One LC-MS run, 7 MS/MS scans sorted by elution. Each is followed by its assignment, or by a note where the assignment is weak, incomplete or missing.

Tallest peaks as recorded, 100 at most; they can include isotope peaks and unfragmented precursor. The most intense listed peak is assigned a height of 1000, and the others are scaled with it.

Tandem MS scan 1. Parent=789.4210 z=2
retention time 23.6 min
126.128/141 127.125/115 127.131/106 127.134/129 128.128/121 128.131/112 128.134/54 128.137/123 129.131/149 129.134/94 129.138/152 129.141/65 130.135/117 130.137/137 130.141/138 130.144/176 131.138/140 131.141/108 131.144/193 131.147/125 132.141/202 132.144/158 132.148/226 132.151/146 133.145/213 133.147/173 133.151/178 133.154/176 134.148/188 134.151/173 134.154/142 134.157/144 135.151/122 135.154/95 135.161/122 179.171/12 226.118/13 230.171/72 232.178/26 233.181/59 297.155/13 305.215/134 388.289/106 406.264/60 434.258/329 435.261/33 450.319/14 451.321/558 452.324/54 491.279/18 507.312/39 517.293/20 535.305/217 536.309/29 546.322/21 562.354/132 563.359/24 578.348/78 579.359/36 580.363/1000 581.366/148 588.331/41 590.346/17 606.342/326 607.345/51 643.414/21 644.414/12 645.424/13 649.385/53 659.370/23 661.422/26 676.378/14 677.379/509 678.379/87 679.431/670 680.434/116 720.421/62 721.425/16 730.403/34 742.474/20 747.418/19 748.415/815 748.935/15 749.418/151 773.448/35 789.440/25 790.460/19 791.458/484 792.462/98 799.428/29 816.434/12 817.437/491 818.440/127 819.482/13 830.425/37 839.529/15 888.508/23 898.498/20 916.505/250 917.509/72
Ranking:
* (+304.21)-ETAAAC(+47.98)VEK(+304.21)	0.90
Theoretical neutral mass: 1576.8264 Da | Bond coverage: 8 of 8 | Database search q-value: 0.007 | Protein match: Translin (TSN, Q15631)
Fragment annotation: 126.128 reporter ion; 127.125 reporter ion; 127.131 reporter ion; 127.134 reporter ion; 128.128 reporter ion; 128.131 reporter ion; 128.134 reporter ion; 128.137 reporter ion; 129.131 reporter ion; 129.134 reporter ion; 129.138 reporter ion; 129.141 reporter ion; 130.135 reporter ion; 130.137 reporter ion; 130.141 reporter ion; 130.144 reporter ion; 131.138 reporter ion; 131.141 reporter ion; 131.144 reporter ion; 131.147 reporter ion; 132.141 reporter ion; 132.144 reporter ion; 132.148 reporter ion; 132.151 reporter ion; 133.145 reporter ion; 133.147 reporter ion; 133.151 reporter ion; 133.154 reporter ion; 134.148 reporter ion; 134.151 reporter ion; 134.154 reporter ion; 134.157 reporter ion; 135.151 reporter ion; 135.154 reporter ion; 135.161 reporter ion; 305.215 intact tag; 406.264 a1; 434.258 b1; 435.261 b1 13C; 451.321 y1; 452.324 y1 13C; 507.312 a2; 517.293 b2-18; 535.305 b2; 536.309 b2 13C; 562.354 y2-18; 563.359 y2-18 13C; 578.348 a3; 580.363 y2; 581.366 y2 13C; 588.331 b3-18; 606.342 b3; 607.345 b3 13C; 649.385 a4; 659.370 b4-18; 661.422 y3-18; 677.379 b4; 678.379 b4 13C; 679.431 y3; 680.434 y3 13C; 720.421 a5; 721.425 a5 13C; 730.403 b5-18; 748.415 b5; 749.418 b5 13C; 830.425 y4

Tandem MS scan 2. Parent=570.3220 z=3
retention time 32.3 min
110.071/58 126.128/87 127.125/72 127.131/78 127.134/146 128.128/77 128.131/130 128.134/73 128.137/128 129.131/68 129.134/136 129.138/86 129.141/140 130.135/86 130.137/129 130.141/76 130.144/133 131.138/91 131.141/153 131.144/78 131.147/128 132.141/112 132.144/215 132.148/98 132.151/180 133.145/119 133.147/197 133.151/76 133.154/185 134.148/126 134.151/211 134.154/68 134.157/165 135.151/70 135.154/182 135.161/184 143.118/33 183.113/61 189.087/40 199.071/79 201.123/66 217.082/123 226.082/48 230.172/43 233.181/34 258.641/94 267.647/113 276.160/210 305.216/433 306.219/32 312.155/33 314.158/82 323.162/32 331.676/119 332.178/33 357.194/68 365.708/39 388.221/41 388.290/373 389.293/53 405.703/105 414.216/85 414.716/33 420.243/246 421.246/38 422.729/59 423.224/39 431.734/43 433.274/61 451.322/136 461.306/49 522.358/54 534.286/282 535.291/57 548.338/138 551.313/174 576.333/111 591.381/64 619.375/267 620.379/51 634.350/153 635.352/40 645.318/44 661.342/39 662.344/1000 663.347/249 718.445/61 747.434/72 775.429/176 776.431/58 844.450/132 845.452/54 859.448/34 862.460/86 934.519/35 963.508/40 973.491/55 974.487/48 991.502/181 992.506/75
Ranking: unidentified

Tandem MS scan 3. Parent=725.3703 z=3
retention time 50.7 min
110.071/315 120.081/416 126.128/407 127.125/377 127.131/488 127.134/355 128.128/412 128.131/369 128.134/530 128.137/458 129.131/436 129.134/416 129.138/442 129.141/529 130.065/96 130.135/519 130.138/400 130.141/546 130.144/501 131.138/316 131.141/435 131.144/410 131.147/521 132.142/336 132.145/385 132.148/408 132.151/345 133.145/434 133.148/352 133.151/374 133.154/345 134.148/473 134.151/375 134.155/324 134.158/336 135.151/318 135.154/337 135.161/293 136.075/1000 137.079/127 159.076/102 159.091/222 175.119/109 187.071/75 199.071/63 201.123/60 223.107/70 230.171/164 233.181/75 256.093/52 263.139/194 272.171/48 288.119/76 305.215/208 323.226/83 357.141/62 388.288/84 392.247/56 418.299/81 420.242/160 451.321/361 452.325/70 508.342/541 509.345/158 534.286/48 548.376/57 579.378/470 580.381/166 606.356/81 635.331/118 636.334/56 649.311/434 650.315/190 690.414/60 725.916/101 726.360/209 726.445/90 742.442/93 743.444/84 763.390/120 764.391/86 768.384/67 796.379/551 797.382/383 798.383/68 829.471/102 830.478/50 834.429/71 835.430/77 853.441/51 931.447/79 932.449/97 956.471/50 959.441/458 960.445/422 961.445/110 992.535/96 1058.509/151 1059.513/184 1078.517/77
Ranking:
* (+304.21)-N(+0.98)NDFYVTGESYAGK(+304.21)	0.98
Theoretical neutral mass: 2173.0825 Da | Bond coverage: 11 of 13 | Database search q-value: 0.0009 | Protein match: Probable serine carboxypeptidase CPVL (CPVL, Q9H3G5)
Fragment annotation: 120.081 immonium F; 126.128 reporter ion; 127.125 reporter ion; 127.131 reporter ion; 127.134 reporter ion; 128.128 reporter ion; 128.131 reporter ion; 128.134 reporter ion; 128.137 reporter ion; 129.131 reporter ion; 129.134 reporter ion; 129.138 reporter ion; 129.141 reporter ion; 130.135 reporter ion; 130.138 reporter ion; 130.141 reporter ion; 130.144 reporter ion; 131.138 reporter ion; 131.141 reporter ion; 131.144 reporter ion; 131.147 reporter ion; 132.142 reporter ion; 132.145 reporter ion; 132.148 reporter ion; 132.151 reporter ion; 133.145 reporter ion; 133.148 reporter ion; 133.151 reporter ion; 133.154 reporter ion; 134.148 reporter ion; 134.151 reporter ion; 134.155 reporter ion; 134.158 reporter ion; 135.151 reporter ion; 135.154 reporter ion; 135.161 reporter ion; 136.075 immonium Y; 137.079 immonium Y 13C; 159.076 int(TG); 187.071 int(GE); 201.123 int(VT); 263.139 int(YV); 288.119 int(TGE); 305.215 intact tag; 392.247 a1; 420.242 b1; 451.321 y1; 452.325 y1 13C; 508.342 y2; 509.345 y2 13C; 534.286 b2; 579.378 y3; 580.381 y3 13C; 649.311 b3; 650.315 b3 13C; 742.442 y4; 743.444 y4 13C; 763.390 y11^2+; 768.384 a4; 796.379 b4; 797.382 b4 13C; 798.383 b4 13C2; 829.471 y5; 830.478 y5 13C; 931.447 a5; 959.441 b5; 960.445 b5 13C; 961.445 b5 13C2; 1058.509 b6; 1059.513 b6 13C

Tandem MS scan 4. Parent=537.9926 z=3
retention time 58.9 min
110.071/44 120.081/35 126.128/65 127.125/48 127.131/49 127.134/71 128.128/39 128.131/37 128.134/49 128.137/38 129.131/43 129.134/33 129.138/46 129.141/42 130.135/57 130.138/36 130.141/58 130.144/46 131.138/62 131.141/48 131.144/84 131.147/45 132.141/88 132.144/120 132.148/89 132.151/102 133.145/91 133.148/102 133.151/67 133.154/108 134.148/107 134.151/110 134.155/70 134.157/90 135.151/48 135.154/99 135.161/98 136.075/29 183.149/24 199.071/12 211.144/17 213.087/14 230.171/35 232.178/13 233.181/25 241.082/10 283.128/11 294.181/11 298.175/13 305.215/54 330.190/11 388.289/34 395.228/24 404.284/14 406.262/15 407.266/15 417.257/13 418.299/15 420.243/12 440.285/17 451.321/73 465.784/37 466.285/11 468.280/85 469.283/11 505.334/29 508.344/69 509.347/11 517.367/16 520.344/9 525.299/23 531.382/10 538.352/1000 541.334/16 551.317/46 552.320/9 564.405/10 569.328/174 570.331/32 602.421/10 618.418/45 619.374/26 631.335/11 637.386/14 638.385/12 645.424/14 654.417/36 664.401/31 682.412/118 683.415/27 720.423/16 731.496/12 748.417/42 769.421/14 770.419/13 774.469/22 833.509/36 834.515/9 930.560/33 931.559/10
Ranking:
* (+304.21)-YTLPLT(-18.01)EGK(+304.21)	0.85
* anything else	0.15
Theoretical neutral mass: 1610.9529 Da | Bond coverage: 8 of 8 | Protein match: Myoferlin (MYOF, Q9NZM1)
Fragment annotation: 126.128 reporter ion; 127.125 reporter ion; 127.131 reporter ion; 127.134 reporter ion; 128.128 reporter ion; 128.131 reporter ion; 128.134 reporter ion; 128.137 reporter ion; 129.131 reporter ion; 129.134 reporter ion; 129.138 reporter ion; 129.141 reporter ion; 130.135 reporter ion; 130.138 reporter ion; 130.141 reporter ion; 130.144 reporter ion; 131.138 reporter ion; 131.141 reporter ion; 131.144 reporter ion; 131.147 reporter ion; 132.141 reporter ion; 132.144 reporter ion; 132.148 reporter ion; 132.151 reporter ion; 133.145 reporter ion; 133.148 reporter ion; 133.151 reporter ion; 133.154 reporter ion; 134.148 reporter ion; 134.151 reporter ion; 134.155 reporter ion; 134.157 reporter ion; 135.151 reporter ion; 135.154 reporter ion; 135.161 reporter ion; 136.075 immonium Y; 183.149 int(LP-28); 211.144 int(LP); 213.087 int(T(-18.01)E); 294.181 int(PLT(-18.01)); 305.215 intact tag; 407.266 int(LPLT(-18.01)); 417.257 y5^2+; 440.285 a1; 451.321 y1; 465.784 y6^2+; 466.285 y6^2+ 13C; 468.280 b1; 469.283 b1 13C; 508.344 y2; 509.347 y2 13C; 541.334 a2; 551.317 b2-18; 552.320 b2-18 13C; 569.328 b2; 570.331 b2 13C; 619.374 y3-18; 637.386 y3; 654.417 a3; 664.401 b3-18; 682.412 b3; 683.415 b3 13C; 720.423 y4; 833.509 y5; 834.515 y5 13C; 930.560 y6; 931.559 y6 13C

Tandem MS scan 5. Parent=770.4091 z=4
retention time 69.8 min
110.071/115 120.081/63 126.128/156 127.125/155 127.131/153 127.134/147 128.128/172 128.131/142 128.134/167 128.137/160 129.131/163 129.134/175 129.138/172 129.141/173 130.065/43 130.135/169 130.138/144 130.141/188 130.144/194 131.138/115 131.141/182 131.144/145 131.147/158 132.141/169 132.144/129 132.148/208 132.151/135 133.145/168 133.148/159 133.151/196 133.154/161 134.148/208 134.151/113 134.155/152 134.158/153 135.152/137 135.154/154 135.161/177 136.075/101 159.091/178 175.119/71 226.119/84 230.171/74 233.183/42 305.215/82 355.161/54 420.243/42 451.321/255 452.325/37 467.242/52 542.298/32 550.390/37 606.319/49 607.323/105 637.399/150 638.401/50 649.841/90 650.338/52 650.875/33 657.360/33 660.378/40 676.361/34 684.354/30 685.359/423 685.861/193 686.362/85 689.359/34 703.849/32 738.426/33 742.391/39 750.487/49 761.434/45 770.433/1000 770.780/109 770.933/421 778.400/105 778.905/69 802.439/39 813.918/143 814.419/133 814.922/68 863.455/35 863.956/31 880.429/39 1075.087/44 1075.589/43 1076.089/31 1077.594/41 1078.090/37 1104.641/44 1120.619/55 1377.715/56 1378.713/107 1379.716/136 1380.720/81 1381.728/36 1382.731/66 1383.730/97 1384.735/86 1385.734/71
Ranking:
* (+304.21)-NRPPGAADNTAWAVM(+15.99)TPQELWK(+304.21) as its M+1 isotope	0.98
Theoretical neutral mass: 3076.6050 Da | Bond coverage: 10 of 21 | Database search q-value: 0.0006 | Protein match: Clustered mitochondria protein homolog (CLUH, O75153)
Fragment annotation: 126.128 reporter ion; 127.125 reporter ion; 127.131 reporter ion; 127.134 reporter ion; 128.128 reporter ion; 128.131 reporter ion; 128.134 reporter ion; 128.137 reporter ion; 129.131 reporter ion; 129.134 reporter ion; 129.138 reporter ion; 129.141 reporter ion; 130.135 reporter ion; 130.138 reporter ion; 130.141 reporter ion; 130.144 reporter ion; 131.138 reporter ion; 131.141 reporter ion; 131.144 reporter ion; 131.147 reporter ion; 132.141 reporter ion; 132.144 reporter ion; 132.148 reporter ion; 132.151 reporter ion; 133.145 reporter ion; 133.148 reporter ion; 133.151 reporter ion; 133.154 reporter ion; 134.148 reporter ion; 134.151 reporter ion; 134.155 reporter ion; 134.158 reporter ion; 135.152 reporter ion; 135.154 reporter ion; 135.161 reporter ion; 159.091 immonium W; 226.119 int(PGA); 305.215 intact tag; 355.161 int(PQE); 451.321 y1; 452.325 y1 13C; 542.298 b8^2+; 637.399 y2; 638.401 y2 13C; 649.841 b10^2+; 650.338 b10^2+ 13C; 676.361 b11-18^2+; 685.359 b11^2+; 685.861 b11^2+ 13C; 686.362 b11^2+ 13C2; 750.487 y3; 778.400 b12^2+; 778.905 b12^2+ 13C; 813.918 b13^2+; 814.419 b13^2+ 13C; 814.922 b13^2+ 13C2; 863.455 b14^2+; 863.956 b14^2+ 13C; 1104.641 y6

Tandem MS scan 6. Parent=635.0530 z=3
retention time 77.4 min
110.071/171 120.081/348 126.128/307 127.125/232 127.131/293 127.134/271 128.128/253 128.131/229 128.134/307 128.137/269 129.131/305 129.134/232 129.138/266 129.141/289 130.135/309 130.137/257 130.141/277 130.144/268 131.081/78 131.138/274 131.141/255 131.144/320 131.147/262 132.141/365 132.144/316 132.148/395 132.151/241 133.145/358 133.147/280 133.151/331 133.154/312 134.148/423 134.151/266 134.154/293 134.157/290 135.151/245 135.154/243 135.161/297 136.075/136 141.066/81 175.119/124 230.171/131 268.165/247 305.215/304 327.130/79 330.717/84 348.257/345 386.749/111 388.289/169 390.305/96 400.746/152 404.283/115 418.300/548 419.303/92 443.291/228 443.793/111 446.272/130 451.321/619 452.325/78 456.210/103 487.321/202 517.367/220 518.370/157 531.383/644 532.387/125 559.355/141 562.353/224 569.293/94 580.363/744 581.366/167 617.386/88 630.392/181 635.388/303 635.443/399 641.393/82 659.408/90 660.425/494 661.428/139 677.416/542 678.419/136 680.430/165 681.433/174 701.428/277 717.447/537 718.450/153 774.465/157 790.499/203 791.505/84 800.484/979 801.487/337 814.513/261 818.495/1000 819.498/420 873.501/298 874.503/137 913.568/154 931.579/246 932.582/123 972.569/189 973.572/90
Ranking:
* (+304.21)-LLEGTIVN(-17.03)VPEK(+304.21)	0.75
* anything else	0.25
Fragment annotation: 126.128 reporter ion; 127.125 reporter ion; 127.131 reporter ion; 127.134 reporter ion; 128.128 reporter ion; 128.131 reporter ion; 128.134 reporter ion; 128.137 reporter ion; 129.131 reporter ion; 129.134 reporter ion; 129.138 reporter ion; 129.141 reporter ion; 130.135 reporter ion; 130.137 reporter ion; 130.141 reporter ion; 130.144 reporter ion; 131.138 reporter ion; 131.141 reporter ion; 131.144 reporter ion; 131.147 reporter ion; 132.141 reporter ion; 132.144 reporter ion; 132.148 reporter ion; 132.151 reporter ion; 133.145 reporter ion; 133.147 reporter ion; 133.151 reporter ion; 133.154 reporter ion; 134.148 reporter ion; 134.151 reporter ion; 134.154 reporter ion; 134.157 reporter ion; 135.151 reporter ion; 135.154 reporter ion; 135.161 reporter ion; 305.215 intact tag; 390.305 a1; 418.300 b1; 419.303 b1 13C; 451.321 y1; 452.325 y1 13C; 531.383 b2; 532.387 b2 13C; 562.353 y2-18; 580.363 y2; 581.366 y2 13C; 659.408 y3-18; 660.425 b3; 661.428 b3 13C; 677.416 y3; 678.419 y3 13C; 717.447 b4; 718.450 b4 13C; 790.499 a5; 791.505 a5 13C; 800.484 b5-18; 801.487 b5-18 13C; 818.495 b5; 819.498 b5 13C; 873.501 y5; 874.503 y5 13C; 913.568 b6-18; 931.579 b6; 932.582 b6 13C; 972.569 y6; 973.572 y6 13C

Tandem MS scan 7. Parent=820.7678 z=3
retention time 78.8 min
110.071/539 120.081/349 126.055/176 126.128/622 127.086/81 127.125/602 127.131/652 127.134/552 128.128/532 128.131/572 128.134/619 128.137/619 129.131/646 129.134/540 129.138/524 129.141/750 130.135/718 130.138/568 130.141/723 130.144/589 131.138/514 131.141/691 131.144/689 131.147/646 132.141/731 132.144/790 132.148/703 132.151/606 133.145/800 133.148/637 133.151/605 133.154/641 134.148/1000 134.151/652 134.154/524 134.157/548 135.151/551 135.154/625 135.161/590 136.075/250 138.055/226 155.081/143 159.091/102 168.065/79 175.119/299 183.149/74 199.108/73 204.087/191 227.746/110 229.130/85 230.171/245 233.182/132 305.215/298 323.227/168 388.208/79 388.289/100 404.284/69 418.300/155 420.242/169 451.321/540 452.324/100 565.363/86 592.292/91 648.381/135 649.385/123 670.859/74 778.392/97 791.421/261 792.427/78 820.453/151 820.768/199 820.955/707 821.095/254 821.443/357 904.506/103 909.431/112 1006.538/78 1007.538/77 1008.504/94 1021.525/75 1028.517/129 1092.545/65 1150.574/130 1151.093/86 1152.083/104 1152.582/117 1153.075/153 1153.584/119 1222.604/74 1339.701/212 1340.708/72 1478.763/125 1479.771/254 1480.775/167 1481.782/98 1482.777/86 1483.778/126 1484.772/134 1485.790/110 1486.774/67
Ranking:
* (+304.21)-DGDSVMVLPTIPEEEAK(+304.21), carrying a sodium ion in place of a proton (+21.982 Da) at an undetermined site	0.90
Protein match: Peroxiredoxin-6 (PRDX6, P30041)
Fragment annotation: 126.128 reporter ion; 127.125 reporter ion; 127.131 reporter ion; 127.134 reporter ion; 128.128 reporter ion; 128.131 reporter ion; 128.134 reporter ion; 128.137 reporter ion; 129.131 reporter ion; 129.134 reporter ion; 129.138 reporter ion; 129.141 reporter ion; 130.135 reporter ion; 130.138 reporter ion; 130.141 reporter ion; 130.144 reporter ion; 131.138 reporter ion; 131.141 reporter ion; 131.144 reporter ion; 131.147 reporter ion; 132.141 reporter ion; 132.144 reporter ion; 132.148 reporter ion; 132.151 reporter ion; 133.145 reporter ion; 133.148 reporter ion; 133.151 reporter ion; 133.154 reporter ion; 134.148 reporter ion; 134.151 reporter ion; 134.154 reporter ion; 134.157 reporter ion; 135.151 reporter ion; 135.154 reporter ion; 135.161 reporter ion; 305.215 intact tag; 420.242 b1; 451.321 y1; 452.324 y1 13C; 592.292 b3; 778.392 b5; 820.768 precursor^3+; 909.431 b6; 1008.504 b7; 1028.517 y6; 1339.701 y9; 1340.708 y9 13C

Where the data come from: Origin (species): Homo sapiens. Sample conditions: material: cells. Digestion was done with trypsin. Precursors were fragmented using HCD.